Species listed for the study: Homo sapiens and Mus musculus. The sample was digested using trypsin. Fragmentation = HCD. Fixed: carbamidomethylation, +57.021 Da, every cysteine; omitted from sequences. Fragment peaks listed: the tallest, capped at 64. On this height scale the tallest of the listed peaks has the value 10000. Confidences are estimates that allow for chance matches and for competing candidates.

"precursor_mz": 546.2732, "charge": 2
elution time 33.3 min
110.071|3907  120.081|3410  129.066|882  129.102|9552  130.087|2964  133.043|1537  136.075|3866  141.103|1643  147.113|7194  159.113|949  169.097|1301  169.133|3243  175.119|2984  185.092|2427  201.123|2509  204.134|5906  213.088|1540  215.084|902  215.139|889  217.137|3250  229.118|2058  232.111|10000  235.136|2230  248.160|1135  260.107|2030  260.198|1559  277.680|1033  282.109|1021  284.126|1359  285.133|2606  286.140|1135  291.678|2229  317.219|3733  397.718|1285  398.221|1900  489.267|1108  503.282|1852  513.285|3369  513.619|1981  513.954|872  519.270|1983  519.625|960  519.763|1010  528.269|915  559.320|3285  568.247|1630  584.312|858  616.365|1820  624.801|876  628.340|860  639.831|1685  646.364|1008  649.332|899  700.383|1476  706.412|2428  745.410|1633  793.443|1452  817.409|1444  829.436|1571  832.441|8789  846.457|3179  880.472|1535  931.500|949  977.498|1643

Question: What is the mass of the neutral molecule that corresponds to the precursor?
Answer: A neutral mass of 1090.532 Da follows from (m/z − 1.00728) × 2.

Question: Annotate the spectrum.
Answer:
  129.10 y1-H2O
  130.09 y1-NH3
  133.04 a1
  147.11 y1
  204.13 y2
  232.11 a2
  260.11 b2
  317.22 y3
  503.28 y5
  616.37 y6
  745.41 y7
  832.44 y8

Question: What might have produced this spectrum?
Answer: CVSELGELGK [99%]